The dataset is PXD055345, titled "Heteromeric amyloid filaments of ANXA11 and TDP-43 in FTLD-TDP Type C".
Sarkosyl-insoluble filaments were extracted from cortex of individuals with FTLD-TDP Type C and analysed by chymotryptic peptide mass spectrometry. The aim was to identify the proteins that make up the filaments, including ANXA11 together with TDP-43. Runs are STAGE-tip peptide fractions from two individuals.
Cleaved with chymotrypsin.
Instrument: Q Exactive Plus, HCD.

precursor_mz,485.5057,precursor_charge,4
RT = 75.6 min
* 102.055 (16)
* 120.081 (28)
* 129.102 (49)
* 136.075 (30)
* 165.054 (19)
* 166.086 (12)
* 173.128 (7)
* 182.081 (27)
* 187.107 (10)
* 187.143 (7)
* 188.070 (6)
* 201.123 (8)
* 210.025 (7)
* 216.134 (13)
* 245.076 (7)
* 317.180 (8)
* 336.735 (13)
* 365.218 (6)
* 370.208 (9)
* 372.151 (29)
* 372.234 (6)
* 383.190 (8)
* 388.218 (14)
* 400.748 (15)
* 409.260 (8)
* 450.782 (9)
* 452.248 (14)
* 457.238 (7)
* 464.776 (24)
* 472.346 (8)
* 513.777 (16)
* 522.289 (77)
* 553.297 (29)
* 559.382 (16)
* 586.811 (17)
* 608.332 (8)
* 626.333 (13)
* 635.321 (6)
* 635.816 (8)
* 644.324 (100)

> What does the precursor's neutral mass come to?
Evaluating 4 × (m/z − 1.00728) gives 1937.994 Da.

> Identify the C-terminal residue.
That is phenylalanine (F).

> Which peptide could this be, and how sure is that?
RRIGIFGQDEDVTSKAF
Confidence: 99%
Next best: none close

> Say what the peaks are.
102.055 is immonium E; 120.081 is immonium F; 166.086 is y1; 173.128 is internal VT-28; 201.123 is internal VT; 216.134 is internal SK; 245.076 is internal DE; 317.180 is internal TSK; 365.218 is y3; 372.234 is b6^2+; 388.218 is internal TSKA; 400.748 is b7^2+; 452.248 is y4; 464.776 is b8^2+; 513.777 is b9-17^2+; 522.289 is b9^2+; 553.297 is y5; 586.811 is b10^2+; 635.321 is b11-18^2+; 635.816 is b11-17^2+; 644.324 is b11^2+

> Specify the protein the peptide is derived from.
Sarcoplasmic/endoplasmic reticulum calcium ATPase 2 (ATP2A2, P16615), residues 636 to 652.

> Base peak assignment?
The m/z 644.324 peak is b11^2+, meaning the first 11 residues (RRIGIFGQDED), charge 2+.

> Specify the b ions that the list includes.
b6, b7, b8, b9, b10 and b11.

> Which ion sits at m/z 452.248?
m/z 452.248 represents y4, namely the last 4 residues (SKAF), charge 1+.